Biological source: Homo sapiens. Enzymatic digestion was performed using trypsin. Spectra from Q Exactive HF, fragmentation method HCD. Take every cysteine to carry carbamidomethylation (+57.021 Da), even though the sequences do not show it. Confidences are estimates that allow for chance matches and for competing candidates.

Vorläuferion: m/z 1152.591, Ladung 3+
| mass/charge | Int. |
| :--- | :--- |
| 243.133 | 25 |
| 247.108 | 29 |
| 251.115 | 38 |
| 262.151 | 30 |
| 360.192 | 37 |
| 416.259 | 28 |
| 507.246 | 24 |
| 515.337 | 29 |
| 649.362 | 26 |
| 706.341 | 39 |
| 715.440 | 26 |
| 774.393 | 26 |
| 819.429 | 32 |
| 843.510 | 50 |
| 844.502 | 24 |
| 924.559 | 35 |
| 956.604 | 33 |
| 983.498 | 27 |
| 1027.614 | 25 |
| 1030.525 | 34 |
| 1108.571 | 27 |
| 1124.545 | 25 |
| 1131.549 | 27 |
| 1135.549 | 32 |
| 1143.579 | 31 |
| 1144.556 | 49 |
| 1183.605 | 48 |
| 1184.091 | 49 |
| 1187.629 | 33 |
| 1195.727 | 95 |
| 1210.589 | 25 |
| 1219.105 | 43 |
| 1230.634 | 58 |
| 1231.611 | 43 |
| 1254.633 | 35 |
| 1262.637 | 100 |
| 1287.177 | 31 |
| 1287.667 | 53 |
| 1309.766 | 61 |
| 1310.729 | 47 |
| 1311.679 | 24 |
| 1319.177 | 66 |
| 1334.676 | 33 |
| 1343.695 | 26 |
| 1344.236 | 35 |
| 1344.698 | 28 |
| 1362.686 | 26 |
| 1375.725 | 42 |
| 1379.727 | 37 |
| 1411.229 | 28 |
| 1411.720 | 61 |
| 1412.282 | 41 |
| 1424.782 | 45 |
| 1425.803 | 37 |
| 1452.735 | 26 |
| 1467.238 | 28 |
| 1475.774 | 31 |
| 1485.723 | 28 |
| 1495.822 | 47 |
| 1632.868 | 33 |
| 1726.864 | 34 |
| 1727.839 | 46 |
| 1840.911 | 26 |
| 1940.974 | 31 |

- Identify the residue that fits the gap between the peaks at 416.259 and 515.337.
  Spacing 99.078 -> valine (V), residue mass 99.068.

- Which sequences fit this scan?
  - YTLEQALLSASQEIEM[+15.9949]HADNPAAIQTVVLQR, probability 99%

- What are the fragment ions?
    416.259 y(3)
  515.337 y(4)
  715.440 y(6)
  843.510 y(7)
  956.604 y(8)
  1027.614 y(9)
  1195.727 y(11)
  1309.766 y(12)
  1424.782 y(13)
  1495.822 y(14)
  1632.868 y(15)
  1183.605 y(21)^2
  1219.105 y(22)^2
  1262.637 y(23)^2
  1319.177 y(24)^2
  1375.725 y(25)^2
  1411.229 y(26)^2
  507.246 b(4)
  706.341 b(6)
  819.429 b(7)
  1131.549 y(20)-17^2
  1210.589 y(22)-17^2
  1230.634 y(23)-64^2
  1287.177 y(24)-64^2
  247.108 b(2)-18
  360.192 b(3)-18
  1287.667 b(12)-18
  243.133 int. LE
  1411.720 y(26)^2 isotope